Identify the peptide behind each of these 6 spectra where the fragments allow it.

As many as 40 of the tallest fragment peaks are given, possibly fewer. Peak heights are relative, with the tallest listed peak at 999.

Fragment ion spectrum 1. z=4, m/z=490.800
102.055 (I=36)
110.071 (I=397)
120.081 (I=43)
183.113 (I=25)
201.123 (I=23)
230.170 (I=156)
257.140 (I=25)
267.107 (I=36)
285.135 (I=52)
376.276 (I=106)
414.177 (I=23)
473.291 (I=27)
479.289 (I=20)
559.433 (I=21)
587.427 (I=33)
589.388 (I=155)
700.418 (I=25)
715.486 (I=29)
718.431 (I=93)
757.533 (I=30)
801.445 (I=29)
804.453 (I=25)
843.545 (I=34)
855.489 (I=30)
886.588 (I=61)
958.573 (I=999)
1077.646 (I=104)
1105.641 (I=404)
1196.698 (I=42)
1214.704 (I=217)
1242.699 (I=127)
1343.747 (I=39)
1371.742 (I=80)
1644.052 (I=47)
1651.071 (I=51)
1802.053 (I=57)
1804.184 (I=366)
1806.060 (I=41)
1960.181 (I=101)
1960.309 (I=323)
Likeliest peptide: [TMT6plex]-VK[TMT6plex]AQVEEEGK[TMT6plex]R 90%
Marked peaks:
589.388 y3
718.431 y4
757.533 b3
700.418 y4-H2O
1960.181 precursor
102.055 immonium E
230.170 intact tag

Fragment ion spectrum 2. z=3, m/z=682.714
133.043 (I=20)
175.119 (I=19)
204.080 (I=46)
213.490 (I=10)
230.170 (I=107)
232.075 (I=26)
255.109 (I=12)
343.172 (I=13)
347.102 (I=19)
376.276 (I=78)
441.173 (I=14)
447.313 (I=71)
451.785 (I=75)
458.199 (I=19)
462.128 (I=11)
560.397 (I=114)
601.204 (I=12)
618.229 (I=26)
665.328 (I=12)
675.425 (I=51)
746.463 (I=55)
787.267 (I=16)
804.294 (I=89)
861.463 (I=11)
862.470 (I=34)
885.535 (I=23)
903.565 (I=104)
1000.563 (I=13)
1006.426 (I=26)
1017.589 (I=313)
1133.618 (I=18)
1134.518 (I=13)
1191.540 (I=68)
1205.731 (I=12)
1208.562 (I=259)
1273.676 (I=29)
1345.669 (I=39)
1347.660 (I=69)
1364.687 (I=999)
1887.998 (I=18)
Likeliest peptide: [TMT6plex]-VLK[TMT6plex]QYDYDSSTIR 60%
Marked peaks:
175.119 y1
1205.731 b6
230.170 intact tag

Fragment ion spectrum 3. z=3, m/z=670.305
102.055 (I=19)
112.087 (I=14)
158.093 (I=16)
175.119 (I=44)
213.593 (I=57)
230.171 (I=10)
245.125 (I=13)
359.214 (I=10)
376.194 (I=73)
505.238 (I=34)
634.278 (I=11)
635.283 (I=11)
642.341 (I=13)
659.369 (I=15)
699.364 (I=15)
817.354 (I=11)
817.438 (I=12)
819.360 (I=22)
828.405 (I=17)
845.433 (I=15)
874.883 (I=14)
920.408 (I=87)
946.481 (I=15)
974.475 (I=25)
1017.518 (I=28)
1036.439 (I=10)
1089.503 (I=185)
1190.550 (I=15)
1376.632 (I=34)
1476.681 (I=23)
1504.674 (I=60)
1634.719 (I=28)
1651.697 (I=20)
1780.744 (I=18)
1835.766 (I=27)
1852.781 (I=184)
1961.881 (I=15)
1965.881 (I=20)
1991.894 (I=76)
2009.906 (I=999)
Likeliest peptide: [TMT6plex]-EGSRGEEDTGQEEGGSR 99%
Marked peaks:
175.119 y1
376.194 y4
505.238 y5
634.278 y6
819.360 y8
920.408 y9
359.214 b1
659.369 b4
845.433 b6
974.475 b7
1089.503 b8
1190.550 b9
1504.674 b12
817.354 b13++
158.093 y1-NH3
245.125 y2-NH3
642.341 b4-NH3
699.364 b5-NH3
828.405 b6-NH3
817.438 a6
946.481 a7
1476.681 a12
102.055 immonium E
112.087 immonium R-NH3
230.171 intact tag

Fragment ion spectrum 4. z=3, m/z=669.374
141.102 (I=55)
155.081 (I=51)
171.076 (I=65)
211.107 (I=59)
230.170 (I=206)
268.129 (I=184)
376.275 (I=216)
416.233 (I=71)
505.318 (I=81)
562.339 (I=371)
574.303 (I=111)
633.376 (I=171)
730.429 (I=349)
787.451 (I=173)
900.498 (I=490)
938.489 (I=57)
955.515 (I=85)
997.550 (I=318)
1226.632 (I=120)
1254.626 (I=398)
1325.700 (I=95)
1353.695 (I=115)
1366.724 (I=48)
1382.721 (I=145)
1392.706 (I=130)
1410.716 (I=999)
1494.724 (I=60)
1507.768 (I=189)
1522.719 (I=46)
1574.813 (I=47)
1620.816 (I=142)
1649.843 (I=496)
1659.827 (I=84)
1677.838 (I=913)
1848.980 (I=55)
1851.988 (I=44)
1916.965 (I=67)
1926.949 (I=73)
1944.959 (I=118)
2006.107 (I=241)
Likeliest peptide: [TMT6plex]-EQPGPERPIPAGDGK[TMT6plex] 60%
Marked peaks:
376.275 y1
2006.107 precursor
230.170 intact tag

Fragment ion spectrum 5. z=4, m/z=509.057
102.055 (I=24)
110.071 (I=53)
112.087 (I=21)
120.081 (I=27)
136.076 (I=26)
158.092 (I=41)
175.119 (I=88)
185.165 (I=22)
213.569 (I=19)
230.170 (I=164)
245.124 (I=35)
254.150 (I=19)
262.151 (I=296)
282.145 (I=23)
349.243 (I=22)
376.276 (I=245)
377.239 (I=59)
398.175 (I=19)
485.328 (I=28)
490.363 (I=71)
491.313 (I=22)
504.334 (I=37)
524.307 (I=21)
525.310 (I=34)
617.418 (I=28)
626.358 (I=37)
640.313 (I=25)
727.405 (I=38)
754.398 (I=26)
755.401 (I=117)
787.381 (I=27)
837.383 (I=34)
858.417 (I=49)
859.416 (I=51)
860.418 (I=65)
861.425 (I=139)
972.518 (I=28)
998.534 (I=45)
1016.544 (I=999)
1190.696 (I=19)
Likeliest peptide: [TMT6plex]-ALASTC[Carbamidomethyl]K[TMT6plex]PELQK[TMT6plex] 90%
Marked peaks:
376.276 y1
504.334 y2
617.418 y3
485.328 b3
1190.696 b7
102.055 immonium E
230.170 intact tag

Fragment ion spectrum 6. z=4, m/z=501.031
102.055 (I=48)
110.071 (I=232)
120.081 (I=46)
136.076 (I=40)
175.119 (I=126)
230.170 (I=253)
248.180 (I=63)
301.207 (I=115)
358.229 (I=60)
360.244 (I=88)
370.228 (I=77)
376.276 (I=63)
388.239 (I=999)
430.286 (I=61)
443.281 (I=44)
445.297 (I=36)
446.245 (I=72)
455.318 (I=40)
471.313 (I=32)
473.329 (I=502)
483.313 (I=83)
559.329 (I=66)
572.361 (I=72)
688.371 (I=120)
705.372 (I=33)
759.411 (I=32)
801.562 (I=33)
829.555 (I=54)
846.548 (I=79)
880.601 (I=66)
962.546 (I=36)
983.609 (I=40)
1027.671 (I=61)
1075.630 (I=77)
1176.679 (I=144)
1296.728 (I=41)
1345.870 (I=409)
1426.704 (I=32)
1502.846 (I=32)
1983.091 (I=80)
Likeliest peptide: [TMT6plex]-ESLEHTLEETK[TMT6plex]AR 99%
Marked peaks:
175.119 y1
962.546 y6
1075.630 y7
1176.679 y8
446.245 b2
559.329 b3
688.371 b4
102.055 immonium E
110.071 immonium H
230.170 intact tag

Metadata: The sample was sourced from Homo sapiens. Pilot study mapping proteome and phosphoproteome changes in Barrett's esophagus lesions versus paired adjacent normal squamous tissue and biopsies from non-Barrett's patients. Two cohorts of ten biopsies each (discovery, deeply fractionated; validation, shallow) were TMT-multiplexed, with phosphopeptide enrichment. Protease used: trypsin. MS/MS acquired on Q Exactive HF-X. Processing: isotope clusters collapsed and converted to charge 1; other peaks left as measured.